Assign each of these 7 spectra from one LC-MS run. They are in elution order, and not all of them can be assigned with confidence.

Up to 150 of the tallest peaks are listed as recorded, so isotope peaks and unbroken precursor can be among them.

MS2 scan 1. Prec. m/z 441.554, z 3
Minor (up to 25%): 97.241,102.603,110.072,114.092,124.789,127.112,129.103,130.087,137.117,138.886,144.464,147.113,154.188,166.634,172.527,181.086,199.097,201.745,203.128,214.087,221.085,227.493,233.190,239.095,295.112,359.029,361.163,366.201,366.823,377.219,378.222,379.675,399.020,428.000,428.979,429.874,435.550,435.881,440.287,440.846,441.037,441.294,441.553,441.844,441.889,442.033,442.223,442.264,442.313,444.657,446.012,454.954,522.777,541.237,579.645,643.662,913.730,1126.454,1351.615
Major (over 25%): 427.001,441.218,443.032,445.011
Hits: no reliable match
Observed mass: 1321.640 Da

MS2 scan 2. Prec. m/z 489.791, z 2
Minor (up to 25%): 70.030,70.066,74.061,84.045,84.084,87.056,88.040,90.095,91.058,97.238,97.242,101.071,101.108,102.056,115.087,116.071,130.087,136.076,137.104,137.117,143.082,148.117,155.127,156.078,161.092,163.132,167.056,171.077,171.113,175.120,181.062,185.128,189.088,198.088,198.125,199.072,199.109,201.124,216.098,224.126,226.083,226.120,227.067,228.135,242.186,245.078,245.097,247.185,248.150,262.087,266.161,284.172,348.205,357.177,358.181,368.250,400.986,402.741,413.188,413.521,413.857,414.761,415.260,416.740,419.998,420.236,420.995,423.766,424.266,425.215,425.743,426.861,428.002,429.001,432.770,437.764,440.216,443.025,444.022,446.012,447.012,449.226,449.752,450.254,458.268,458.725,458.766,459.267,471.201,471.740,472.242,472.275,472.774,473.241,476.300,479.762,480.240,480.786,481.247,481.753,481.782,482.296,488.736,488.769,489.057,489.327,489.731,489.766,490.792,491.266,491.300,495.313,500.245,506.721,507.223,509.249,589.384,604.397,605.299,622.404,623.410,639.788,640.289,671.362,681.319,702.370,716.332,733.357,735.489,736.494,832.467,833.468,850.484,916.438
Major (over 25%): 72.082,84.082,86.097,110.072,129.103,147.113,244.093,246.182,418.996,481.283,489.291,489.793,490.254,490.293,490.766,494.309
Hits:
1. NELKPIHK (prob. 0.75)
2. none of these (prob. 0.25)
Observed mass: 977.567 Da
Fragment assignments: 70.066 [Imm-P] | 84.045 [Imm-E-H2O] | 84.082 [Imm-K-NH3] | 86.097 [Imm-L/I] | 87.056 [a1+] | 101.108 [Imm-K] | 102.056 [Imm-E] | 110.072 [Imm-H] | 129.103 [y1-H2O+] | 130.087 [y1-NH3+] | 147.113 [y1+] | 148.117 [y1+ 13C] | 216.098 [a2+] | 226.083 [b2-H2O+] | 227.067 [b2-NH3+] | 244.093 [b2+] | 245.097 [b2+ 13C] | 266.161 [y2-H2O+] | 284.172 [y2+] | 348.205 [b6++] | 357.177 [b3+] | 358.181 [b3+ 13C] | 368.250 [y6++] | 416.740 [b7++] | 423.766 [y7-H2O++] | 424.266 [y7-H2O++ 13C] | 432.770 [y7++] | 476.300 [y4-H2O+] | 480.786 [precursor-H2O++] | 481.283 [precursor-NH3++] | 481.782 [precursor-NH3++ 13C] | 489.793 [precursor++] | 490.293 [precursor++ 13C] | 490.792 [precursor++ 13C2] | 494.309 [y4+] | 495.313 [y4+ 13C] | 622.404 [y5+] | 623.410 [y5+ 13C] | 735.489 [y6+] | 736.494 [y6+ 13C] | 832.467 [b7+] | 833.468 [b7+ 13C]

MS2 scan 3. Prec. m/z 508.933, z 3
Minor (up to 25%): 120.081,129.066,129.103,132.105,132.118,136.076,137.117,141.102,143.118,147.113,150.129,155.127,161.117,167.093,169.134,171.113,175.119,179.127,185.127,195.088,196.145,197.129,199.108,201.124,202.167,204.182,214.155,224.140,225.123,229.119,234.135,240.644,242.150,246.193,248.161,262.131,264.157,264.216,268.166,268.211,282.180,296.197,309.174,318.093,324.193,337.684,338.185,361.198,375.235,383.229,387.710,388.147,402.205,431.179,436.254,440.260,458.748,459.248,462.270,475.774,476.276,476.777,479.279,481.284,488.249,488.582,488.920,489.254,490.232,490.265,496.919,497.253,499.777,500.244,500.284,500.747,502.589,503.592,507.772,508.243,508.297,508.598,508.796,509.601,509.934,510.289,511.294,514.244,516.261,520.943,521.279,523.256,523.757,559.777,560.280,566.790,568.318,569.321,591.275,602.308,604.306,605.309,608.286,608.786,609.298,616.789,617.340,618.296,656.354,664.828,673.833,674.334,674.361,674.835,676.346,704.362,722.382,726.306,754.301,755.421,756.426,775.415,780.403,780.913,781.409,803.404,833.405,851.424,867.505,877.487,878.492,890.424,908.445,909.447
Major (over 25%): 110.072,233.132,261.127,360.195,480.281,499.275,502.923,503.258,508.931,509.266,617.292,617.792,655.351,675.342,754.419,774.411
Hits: none found
Observed mass: 1523.777 Da

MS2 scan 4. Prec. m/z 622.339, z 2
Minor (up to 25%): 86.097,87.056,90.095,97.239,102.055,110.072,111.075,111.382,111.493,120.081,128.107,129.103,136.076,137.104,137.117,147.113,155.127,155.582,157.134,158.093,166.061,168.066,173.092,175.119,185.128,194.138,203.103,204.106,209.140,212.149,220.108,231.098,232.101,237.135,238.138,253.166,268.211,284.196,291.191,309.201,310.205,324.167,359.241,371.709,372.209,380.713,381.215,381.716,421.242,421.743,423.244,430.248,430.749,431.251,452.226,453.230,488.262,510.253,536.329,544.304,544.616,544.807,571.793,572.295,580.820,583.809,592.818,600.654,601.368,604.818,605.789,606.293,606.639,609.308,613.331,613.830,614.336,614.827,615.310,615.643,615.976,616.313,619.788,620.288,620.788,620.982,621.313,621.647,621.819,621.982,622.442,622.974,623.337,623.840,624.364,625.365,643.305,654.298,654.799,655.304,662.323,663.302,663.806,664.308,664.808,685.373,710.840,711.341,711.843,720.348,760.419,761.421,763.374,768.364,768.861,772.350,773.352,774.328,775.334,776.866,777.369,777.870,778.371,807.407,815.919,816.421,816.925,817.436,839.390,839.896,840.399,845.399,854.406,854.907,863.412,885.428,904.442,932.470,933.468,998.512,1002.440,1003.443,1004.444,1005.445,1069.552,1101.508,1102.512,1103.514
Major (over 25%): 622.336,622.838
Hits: none found
Observed mass: 1242.663 Da

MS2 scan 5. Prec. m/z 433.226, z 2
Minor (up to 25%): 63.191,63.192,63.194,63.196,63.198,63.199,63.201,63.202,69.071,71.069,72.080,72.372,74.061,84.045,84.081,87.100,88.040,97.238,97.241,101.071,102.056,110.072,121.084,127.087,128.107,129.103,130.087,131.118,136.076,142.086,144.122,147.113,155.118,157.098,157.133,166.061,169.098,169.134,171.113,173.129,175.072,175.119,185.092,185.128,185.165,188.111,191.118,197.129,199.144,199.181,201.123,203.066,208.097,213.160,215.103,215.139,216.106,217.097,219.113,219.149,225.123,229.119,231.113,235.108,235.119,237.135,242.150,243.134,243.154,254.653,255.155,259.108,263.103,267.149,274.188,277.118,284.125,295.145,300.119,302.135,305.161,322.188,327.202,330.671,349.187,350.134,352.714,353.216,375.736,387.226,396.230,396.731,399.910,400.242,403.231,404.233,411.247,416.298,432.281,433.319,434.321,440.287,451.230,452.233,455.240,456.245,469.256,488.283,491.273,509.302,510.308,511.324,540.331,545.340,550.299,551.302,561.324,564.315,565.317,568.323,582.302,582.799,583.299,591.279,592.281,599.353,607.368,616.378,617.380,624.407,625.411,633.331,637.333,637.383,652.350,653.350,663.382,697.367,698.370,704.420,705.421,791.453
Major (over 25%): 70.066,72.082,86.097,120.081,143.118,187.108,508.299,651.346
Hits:
1. DVSLEFR (prob. 0.65)
2. none of these (prob. 0.35)
Observed mass: 864.437 Da
Fragment assignments: 72.082 [Imm-V] | 84.045 [Imm-E-H2O] | 86.097 [Imm-L/I] | 87.100 [Imm-L/I 13C] | 88.040 [a1+] | 102.056 [Imm-E] | 120.081 [Imm-F] | 121.084 [Imm-F 13C] | 173.129 [int SL-CO] | 175.119 [y1+] | 187.108 [a2+] | 188.111 [a2+ 13C] | 201.123 [int SL] | 215.103 [b2+] | 215.139 [int LE-CO] | 216.106 [b2+ 13C] | 225.123 [int LE-H2O] | 243.134 [int LE] | 259.108 [int EF-H2O] | 277.118 [int EF] | 284.125 [b3-H2O+] | 302.135 [b3+] | 305.161 [y2-NH3+] | 322.188 [y2+] | 451.230 [y3+] | 452.233 [y3+ 13C] | 564.315 [y4+] | 565.317 [y4+ 13C] | 633.331 [y5-H2O+] | 651.346 [y5+] | 652.350 [y5+ 13C] | 653.350 [y5+ 13C2]
Likely also present: LQFDSPVPHVR, charge 3, m/z 432.24; its peaks: 242.150 [b2+] | 274.188 [y2+] | 411.247 [y3+] | 508.299 [y4+] | 591.279 [b5+] | 607.368 [y5+] | 704.420 [y6+] | 791.453 [y7+]

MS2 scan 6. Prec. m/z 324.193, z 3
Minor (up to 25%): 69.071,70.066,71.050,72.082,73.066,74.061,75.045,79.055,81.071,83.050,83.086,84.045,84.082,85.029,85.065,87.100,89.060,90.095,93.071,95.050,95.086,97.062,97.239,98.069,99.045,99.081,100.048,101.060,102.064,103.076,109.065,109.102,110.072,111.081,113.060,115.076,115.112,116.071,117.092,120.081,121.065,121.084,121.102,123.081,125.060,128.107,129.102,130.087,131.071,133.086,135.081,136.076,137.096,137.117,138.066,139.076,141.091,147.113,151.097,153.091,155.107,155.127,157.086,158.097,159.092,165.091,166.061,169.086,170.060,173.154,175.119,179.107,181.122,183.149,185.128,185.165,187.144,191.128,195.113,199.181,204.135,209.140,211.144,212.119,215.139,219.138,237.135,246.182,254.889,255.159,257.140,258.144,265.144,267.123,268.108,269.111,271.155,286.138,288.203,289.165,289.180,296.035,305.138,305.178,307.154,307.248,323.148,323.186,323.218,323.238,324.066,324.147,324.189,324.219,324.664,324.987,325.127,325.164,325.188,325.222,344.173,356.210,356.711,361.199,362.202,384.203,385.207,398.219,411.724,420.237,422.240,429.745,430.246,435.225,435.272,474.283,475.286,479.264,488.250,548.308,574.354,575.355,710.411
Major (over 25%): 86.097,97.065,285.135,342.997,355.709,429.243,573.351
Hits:
1. IFHVLWR (prob. 0.98)
Elemental formula: C49H71N13O8; Intensity explained: 39%; Observed mass: 969.557 Da; Stretches of unproven order: none
Fragment assignments: 72.082 [Imm-V] | 86.097 [Imm-L/I] | 87.100 [Imm-L/I 13C] | 110.072 [Imm-H] | 120.081 [Imm-F] | 121.084 [Imm-F 13C] | 159.092 [Imm-W] | 175.119 [y1+] | 344.173 [y2-NH3+] | 355.709 [y5++] | 356.210 [y5++ 13C] | 356.711 [y5++ 13C2] | 361.199 [y2+] | 362.202 [y2+ 13C] | 384.203 [int FHV] | 385.207 [int FHV 13C] | 398.219 [b3+] | 429.243 [y6++] | 429.745 [y6++ 13C] | 430.246 [y6++ 13C2] | 474.283 [y3+] | 475.286 [y3+ 13C] | 573.351 [y4+] | 574.354 [y4+ 13C] | 575.355 [y4+ 13C2] | 710.411 [y5+]

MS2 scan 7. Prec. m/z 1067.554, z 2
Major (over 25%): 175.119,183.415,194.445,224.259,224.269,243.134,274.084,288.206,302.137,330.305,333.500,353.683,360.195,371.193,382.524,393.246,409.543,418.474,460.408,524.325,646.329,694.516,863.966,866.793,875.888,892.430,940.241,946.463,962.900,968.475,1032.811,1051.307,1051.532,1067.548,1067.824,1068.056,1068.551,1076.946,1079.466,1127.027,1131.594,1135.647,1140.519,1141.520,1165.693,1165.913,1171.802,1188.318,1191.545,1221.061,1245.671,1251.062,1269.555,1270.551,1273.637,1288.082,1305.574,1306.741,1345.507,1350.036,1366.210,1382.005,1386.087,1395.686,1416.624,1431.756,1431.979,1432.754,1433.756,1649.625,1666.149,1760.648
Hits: no peptide assigned
Observed mass: 2133.093 Da

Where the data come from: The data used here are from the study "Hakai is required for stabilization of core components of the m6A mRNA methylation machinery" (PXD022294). Sampled organism(s): Drosophila melanogaster. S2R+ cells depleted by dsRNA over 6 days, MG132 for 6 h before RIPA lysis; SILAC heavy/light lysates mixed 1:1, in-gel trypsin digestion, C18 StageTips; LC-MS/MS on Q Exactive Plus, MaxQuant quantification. Conditions of this sample: strain: S2R+; material: cells; silac mix: Hakai knockdown (heavy) vs lacZ control knockdown (light), forward. Cleaved with trypsin. How were the spectra acquired? On Q Exactive Plus, using HCD.